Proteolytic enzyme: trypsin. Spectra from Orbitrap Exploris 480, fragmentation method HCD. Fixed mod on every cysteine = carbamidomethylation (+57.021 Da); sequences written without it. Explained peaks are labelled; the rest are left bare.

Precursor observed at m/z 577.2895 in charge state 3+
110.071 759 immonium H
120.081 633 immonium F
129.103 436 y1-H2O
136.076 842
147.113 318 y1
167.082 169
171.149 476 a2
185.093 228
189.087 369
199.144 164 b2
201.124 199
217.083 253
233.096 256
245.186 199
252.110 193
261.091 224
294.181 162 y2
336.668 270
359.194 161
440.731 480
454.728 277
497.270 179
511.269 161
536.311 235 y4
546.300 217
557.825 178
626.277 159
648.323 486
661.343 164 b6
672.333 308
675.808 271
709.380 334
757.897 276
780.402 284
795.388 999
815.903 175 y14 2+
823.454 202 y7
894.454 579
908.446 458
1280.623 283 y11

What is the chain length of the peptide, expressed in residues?
Residue count: 15.

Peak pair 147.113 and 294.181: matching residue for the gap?
The spacing of 147.068 matches phenylalanine (F), whose residue mass is 147.068.

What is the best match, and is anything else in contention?
VVNHPNMDSTVEIFK - 0.99

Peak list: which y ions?
y1, y2, y4, y7, y11 and y14.

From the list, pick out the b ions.
b2 and b6.

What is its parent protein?
Serum paraoxonase/lactonase 3 (Pon3, Q62087), residues 130 to 144.